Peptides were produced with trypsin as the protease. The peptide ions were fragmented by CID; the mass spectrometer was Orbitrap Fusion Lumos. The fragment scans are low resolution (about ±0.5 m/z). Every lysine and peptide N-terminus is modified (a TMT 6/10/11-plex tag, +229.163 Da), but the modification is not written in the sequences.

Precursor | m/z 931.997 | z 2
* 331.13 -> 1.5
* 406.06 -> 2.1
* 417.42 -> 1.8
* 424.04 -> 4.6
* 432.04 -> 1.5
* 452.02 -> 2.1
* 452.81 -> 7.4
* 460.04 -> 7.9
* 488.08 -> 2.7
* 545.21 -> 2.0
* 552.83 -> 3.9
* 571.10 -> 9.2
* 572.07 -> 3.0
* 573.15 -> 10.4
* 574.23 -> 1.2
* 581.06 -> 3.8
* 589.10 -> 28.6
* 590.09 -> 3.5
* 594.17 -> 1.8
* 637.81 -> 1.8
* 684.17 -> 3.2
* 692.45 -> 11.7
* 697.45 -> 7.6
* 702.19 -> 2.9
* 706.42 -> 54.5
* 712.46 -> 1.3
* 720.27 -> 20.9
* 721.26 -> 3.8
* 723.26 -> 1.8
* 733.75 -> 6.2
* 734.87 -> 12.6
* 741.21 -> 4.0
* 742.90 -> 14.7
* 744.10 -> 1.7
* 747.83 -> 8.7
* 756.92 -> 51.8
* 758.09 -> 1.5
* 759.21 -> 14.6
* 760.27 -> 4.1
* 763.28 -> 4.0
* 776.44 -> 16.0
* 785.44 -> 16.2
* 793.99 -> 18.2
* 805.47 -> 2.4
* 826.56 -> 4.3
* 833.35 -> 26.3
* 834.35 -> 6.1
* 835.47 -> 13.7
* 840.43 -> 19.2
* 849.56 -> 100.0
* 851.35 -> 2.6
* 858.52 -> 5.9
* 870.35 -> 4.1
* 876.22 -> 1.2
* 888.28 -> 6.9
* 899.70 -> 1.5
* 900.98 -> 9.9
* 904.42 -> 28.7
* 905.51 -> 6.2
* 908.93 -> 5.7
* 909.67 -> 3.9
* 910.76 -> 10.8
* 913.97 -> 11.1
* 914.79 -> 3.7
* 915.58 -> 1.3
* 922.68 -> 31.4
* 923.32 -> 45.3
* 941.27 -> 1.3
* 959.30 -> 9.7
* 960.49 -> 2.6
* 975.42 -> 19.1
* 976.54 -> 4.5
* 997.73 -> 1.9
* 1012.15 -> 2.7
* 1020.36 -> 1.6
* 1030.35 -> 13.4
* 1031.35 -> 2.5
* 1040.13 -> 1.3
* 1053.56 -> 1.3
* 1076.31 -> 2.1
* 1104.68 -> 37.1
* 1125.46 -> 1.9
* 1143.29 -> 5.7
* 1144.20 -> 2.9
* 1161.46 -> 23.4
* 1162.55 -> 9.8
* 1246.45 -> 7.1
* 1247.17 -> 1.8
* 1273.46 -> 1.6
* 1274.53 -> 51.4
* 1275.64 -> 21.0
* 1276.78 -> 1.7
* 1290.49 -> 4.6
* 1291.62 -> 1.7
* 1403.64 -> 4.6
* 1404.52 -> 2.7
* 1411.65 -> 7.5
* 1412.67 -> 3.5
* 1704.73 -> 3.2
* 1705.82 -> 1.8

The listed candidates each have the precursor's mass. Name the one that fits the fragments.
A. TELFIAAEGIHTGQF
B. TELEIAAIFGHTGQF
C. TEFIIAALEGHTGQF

A. Matched ions (b and y): 26 for A, 16 for B and 21 for C.

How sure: 99%
Fragment matches:
mz,ion
452.02,y4
589.10,y5
759.21,y7
888.28,y8
959.30,y9
1030.35,y10
1290.49,y12
1403.64,y13
460.04,b2
573.15,b3
720.27,b4
833.35,b5
904.42,b6
975.42,b7
1161.46,b9
1274.53,b10
1411.65,b11
706.42,b11²⁺
756.92,b12²⁺
785.44,b13²⁺
849.56,b14²⁺
571.10,y5-H2O
684.17,y6-H2O
741.21,y7-H2O
870.35,y8-H2O
941.27,y9-H2O
1125.46,y11-H2O
776.44,b13-H2O²⁺
840.43,b14-H2O²⁺
545.21,a3
805.47,a5
923.32,prec-H2O²⁺
574.23,b3+i
590.09,y5+i
721.26,b4+i
760.27,y7+i
834.35,b5+i
905.51,b6+i
960.49,y9+i
976.54,b7+i
1031.35,y10+i
1162.55,b9+i
1275.64,b10+i
1291.62,y12+i
1404.52,y13+i
1412.67,b11+i